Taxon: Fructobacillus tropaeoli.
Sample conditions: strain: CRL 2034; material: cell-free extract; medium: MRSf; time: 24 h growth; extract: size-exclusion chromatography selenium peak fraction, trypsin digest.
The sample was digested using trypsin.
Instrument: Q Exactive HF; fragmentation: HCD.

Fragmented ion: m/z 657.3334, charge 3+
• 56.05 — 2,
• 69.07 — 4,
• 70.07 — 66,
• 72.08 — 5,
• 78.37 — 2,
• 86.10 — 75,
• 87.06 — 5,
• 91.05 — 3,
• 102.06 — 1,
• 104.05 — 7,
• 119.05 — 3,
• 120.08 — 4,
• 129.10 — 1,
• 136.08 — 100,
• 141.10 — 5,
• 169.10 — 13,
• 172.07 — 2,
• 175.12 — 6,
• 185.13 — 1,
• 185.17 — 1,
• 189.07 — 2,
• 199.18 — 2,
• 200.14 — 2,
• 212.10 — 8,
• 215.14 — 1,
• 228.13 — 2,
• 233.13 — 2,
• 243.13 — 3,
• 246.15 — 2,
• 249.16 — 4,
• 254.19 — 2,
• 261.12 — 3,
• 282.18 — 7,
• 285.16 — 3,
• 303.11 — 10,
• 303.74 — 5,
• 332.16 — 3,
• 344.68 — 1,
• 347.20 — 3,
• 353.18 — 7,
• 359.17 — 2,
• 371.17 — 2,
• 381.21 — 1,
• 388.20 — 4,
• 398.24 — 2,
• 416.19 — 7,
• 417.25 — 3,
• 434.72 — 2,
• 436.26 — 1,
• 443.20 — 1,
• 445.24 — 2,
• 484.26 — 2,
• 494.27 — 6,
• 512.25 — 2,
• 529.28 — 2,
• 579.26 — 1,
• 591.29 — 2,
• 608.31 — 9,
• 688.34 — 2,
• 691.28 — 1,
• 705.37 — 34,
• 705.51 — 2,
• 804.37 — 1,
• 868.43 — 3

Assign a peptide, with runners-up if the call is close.
#1 MGNLIEYPAIYPNFTAR	99%

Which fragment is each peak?
Y immonium 136.08
L/I immonium 86.10
P immonium 70.07
y6 705.37
int. PA 169.10
b3 303.11
y5 608.31
int. PN 212.10
int. PAI 282.18
b4 416.19
y6^2+ 353.18
M immonium 104.05
y4 494.27
y1 175.12
N immonium 87.06
int. PA-CO 141.10
F immonium 120.08
a4 388.20
y7 868.43
y3 347.20
int. YPA 332.16
int. IE 243.13
int. GNL 285.16
int. YP 261.12
y2 246.15
b2 189.07
int. GN 172.07
int. YPAI 445.24
int. PNF 359.17
y5-NH3 591.29
int. NL 228.13
y7^2+ 434.72
int. GNLI 398.24
int. YP-CO 233.13
b5 529.28
int. NL-CO 200.14
y6-NH3 688.34
b5-NH3 512.25
E immonium 102.06
int. IE-CO 215.14
int. AI 185.13
y6-NH3^2+ 344.68

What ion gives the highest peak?
m/z 136.08 is assigned as Y immonium, that is, the immonium ion of tyrosine.

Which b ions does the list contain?
b2, b3, b4 and b5.